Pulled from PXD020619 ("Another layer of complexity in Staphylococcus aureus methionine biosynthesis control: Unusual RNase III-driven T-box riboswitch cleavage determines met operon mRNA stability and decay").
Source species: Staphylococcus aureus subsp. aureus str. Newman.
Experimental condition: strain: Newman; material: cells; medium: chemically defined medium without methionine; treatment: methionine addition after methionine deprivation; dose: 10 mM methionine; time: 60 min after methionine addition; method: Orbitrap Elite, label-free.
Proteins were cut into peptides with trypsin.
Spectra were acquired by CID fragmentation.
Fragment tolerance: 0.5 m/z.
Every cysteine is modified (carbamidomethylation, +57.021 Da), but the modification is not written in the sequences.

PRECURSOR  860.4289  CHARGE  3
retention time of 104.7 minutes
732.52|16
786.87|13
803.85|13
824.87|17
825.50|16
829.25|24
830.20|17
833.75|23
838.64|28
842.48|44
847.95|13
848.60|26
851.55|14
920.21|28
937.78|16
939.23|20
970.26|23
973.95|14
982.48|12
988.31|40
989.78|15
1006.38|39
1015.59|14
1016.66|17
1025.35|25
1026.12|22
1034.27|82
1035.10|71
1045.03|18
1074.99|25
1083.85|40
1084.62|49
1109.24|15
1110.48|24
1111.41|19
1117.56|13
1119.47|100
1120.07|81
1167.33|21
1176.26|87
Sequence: NLIAVGATPLAM[Oxidation]TDCLNYGSPEKK
Confidence in the match: 90%
PTMs: oxidation on M12 | Theoretical neutral mass: 2578.2771 Da | Precursor error: -4.7 ppm | Intensity explained: 14% | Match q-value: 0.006 | From protein: Phosphoribosylformylglycinamidine synthase subunit PurL (purL, A6QFS7) | Residues: 482-505 | Precursor neutral mass: 2578.265 Da
Explained peaks:
| m/z | ion |
|---|---|
| 1006.38 | y18++ |
| 1084.62 | y20++ +VG |
| 1120.07 | y21++ +A |